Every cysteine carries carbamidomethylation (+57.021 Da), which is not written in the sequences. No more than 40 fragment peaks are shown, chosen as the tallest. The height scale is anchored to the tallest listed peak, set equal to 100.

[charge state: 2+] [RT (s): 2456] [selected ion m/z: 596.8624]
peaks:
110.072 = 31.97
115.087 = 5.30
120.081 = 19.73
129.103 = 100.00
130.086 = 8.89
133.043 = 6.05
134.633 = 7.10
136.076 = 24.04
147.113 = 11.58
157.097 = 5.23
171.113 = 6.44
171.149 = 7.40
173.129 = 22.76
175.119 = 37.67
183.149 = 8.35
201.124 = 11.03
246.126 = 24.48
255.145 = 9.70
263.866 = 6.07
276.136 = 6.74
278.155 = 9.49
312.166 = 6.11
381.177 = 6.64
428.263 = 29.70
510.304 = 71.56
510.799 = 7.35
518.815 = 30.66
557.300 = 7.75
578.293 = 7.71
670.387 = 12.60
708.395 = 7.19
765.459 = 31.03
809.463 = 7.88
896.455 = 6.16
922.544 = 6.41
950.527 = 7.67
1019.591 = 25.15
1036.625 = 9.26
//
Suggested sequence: GVPIRLEVGPR
Probability: 0.99
Modifications: none
Elemental formula: C53H93N17O14
Theoretical neutral mass: 1191.7088 Da
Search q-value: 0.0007
Source protein: Bifunctional glutamate/proline--tRNA ligase (EPRS1, P07814)
Matched peaks: y(1) at 175.12; y(4) at 428.26; y(5) at 557.30; y(6) at 670.39; y(9) at 1036.63; y(9)²⁺ at 518.82; b(2) at 157.10; b(7) at 765.46; y(2)-NH3 at 255.15; y(3)-NH3 at 312.17; y(7)-NH3 at 809.46; y(8)-NH3 at 922.54; y(9)-NH3 at 1019.59; y(9)-NH3²⁺ at 510.30; a(2) at 129.10

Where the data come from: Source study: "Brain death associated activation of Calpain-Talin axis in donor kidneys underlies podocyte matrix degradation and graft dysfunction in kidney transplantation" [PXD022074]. The biological source of the sample is Homo sapiens. Proteins were digested with trypsin. Acquisition was done on Q Exactive HF.